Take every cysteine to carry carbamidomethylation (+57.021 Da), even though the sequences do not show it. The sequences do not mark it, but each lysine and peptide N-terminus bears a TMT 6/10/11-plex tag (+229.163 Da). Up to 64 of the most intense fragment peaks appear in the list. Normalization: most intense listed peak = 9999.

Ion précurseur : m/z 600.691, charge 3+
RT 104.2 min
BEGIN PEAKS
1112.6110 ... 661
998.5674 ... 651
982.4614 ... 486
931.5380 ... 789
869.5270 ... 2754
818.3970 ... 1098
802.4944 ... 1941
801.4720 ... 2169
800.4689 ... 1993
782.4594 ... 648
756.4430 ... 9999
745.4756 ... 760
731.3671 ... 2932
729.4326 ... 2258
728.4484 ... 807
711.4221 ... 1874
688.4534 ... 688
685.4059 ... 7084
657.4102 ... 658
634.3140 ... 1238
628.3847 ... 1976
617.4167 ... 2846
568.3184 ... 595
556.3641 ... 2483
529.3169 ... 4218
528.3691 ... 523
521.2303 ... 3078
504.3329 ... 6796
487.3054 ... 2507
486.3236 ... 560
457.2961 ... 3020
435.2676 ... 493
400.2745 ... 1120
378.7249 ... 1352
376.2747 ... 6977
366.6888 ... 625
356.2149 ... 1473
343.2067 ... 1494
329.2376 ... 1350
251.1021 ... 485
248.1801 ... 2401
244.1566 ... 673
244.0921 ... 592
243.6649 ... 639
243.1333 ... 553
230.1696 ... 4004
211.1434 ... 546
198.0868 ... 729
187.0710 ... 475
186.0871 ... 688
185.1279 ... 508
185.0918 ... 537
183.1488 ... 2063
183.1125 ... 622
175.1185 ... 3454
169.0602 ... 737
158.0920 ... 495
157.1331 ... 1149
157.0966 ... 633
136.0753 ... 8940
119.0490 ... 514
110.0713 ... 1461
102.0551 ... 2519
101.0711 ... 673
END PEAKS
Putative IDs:
- VQVEAIEGGALQK, probability 0.99
Modified residues: only the fixed ones; Molecular formula: C74[13C]8H140N18[15N]2O24; Calculated monoisotopic mass: 1799.0558 Da; Intensity explained: 55%; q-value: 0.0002; Protein: Nucleotide exchange factor SIL1 (Sil1, Q9EPK6); Measured neutral mass: 1799.051 Da
Annotated peaks: imm(Q) = 101.07; imm(E) = 102.06; AI-CO internal = 157.13; EG-H2O internal = 169.06; AI internal = 185.13; GGA internal = 186.09; EG internal = 187.07; tag ion = 230.17; IE internal = 243.13; EGG internal = 244.09; y(2)-NH3^2 = 244.16; b(1) = 329.24; y(1) = 376.27; b(2) = 457.30; y(2)-H2O = 486.32; y(2)-NH3 = 487.31; y(2) = 504.33; a(3) = 528.37; b(3) = 556.36; y(3) = 617.42; a(4) = 657.41; b(4) = 685.41; y(4) = 688.45; y(5)-NH3 = 728.45; y(5) = 745.48; b(5) = 756.44; y(6) = 802.49; b(6) = 869.53; y(7) = 931.54; b(7) = 998.57; b(9) = 1112.61

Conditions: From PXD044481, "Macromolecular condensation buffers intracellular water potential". Source organism: Mus musculus. The sample: material: primary lung fibroblasts; tmt channels: control, hypoosmotic, hyperosmotic, low temperature, high temperature (duplicates) mixed in one run. For digestion, trypsin was used. Data were collected with HCD fragmentation on Q Exactive.